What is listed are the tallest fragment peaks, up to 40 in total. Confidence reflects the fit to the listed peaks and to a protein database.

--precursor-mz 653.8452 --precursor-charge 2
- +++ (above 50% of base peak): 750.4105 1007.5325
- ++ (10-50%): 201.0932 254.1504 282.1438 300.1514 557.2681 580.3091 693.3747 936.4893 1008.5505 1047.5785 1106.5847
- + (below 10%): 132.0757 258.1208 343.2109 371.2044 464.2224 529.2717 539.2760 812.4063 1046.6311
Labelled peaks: y4 at 580.31, y6 at 750.41, y7 at 936.49, y8 at 1007.53, y9 at 1106.58, b3 at 300.15, b5 at 557.27, b3-H2O at 282.14, a5 at 529.27, AW internal at 258.12
Likeliest peptide: EAVAWGLEYLR
Conf.: 0.99
Mods: none | Chemical formula: C61H91N15O17 | Calculated mass: 1305.6717 Da | Precursor error: +3.1 ppm | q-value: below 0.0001 | From protein: Villin-like protein (Vill, Q91YD6) | Taxon: Mus musculus | Measured neutral mass: 1305.676 Da | Residues whose order the peaks leave open: E1-A2, G6-L7, E8-R11

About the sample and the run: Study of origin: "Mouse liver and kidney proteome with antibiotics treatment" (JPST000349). Organism(s): Mus musculus. The study asks how dysbiosis (altered gut flora, for example after antibiotic treatment) changes protein levels in mouse liver and kidney, focusing on drug-metabolizing enzymes and transporters relevant to pharmacokinetics. Sample details: material: kidney. Cleavage enzyme: trypsin. The measurements were made on TripleTOF 5600.